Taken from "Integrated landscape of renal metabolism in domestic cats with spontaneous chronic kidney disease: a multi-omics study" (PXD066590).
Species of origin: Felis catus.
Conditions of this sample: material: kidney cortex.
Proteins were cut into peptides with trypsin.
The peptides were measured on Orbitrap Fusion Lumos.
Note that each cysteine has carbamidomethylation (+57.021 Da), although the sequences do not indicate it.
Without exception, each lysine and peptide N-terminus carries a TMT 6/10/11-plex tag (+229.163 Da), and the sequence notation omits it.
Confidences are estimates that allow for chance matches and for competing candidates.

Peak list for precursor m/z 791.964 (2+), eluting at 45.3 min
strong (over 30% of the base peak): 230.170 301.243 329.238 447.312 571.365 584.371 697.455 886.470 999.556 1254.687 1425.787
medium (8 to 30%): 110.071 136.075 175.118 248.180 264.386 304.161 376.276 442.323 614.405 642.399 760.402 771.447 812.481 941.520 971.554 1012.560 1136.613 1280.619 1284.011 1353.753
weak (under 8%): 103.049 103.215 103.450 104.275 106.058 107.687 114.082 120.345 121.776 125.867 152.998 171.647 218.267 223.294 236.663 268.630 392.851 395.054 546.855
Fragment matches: 376.276 y1 +K; 447.312 y2 +A; 584.371 y3 +H; 697.455 y4 +I; 812.481 y5 +D; 941.520 y6 +E; 1012.560 y7 +A; 1254.687 y9 +IE; 329.238 b1 +V; 442.323 b2 +I; 571.365 b3 +E; 642.399 b4 +A; 771.447 b5 +E; 886.470 b6 +D; 999.556 b7 +I; 1136.613 b8 +H; 301.243 a1; 614.405 a4; 971.554 a7; 110.071 H immonium; 230.170 whole tag
What it could be:
#1 VIEAEDIHAK (0.99)
Modified residues: only the fixed ones | Formula: C65[13C]8H121N15[15N]2O21 | Theoretical neutral mass: 1581.9132 Da | Explained intensity: 73% | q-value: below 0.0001